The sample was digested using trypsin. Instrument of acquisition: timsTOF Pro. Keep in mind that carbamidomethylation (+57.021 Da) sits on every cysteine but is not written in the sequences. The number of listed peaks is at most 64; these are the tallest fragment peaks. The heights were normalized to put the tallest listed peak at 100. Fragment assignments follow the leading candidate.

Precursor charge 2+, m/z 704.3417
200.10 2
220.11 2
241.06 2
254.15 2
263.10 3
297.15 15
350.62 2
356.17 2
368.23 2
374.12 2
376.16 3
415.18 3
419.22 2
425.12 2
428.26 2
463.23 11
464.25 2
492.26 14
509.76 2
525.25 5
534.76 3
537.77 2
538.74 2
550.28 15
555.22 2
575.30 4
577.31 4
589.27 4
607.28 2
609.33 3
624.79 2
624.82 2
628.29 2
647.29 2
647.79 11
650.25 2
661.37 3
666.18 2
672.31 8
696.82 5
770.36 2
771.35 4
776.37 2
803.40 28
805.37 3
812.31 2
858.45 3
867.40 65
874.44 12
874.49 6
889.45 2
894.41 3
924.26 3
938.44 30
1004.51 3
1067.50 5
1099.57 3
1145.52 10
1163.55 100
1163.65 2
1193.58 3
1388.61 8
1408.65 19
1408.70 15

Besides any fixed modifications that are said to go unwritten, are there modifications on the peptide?
Affirmative: oxidation on M11.

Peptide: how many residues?
Number of residues: 12.

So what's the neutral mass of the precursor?
Subtract 1.00728 from the m/z and multiply the result by 2: 1406.669 Da.

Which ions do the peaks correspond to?
internal-PQA 297.15, y4 492.26, y5-H2O 589.27, y5 607.28, y11 2+ 647.79, y7-CH4SO 803.40, y7 867.40, y8-CH4SO 874.44, y8 938.44, y10 1163.55

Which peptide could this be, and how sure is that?
#1 IMPQAPYDGLM(ox)R: 0.99

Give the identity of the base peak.
You are looking at y10 at m/z 1163.55, which corresponds to the last 10 residues (PQAPYDGLMR), charge 1+.

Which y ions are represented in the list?
y4, y5, y7, y8, y10 and y11.

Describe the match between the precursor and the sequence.
Referenced to the computed m/z of 704.3416, the error is +0.1 ppm.

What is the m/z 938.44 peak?
Identity of m/z 938.44: y8 - the last 8 residues (APYDGLMR), charge 1+.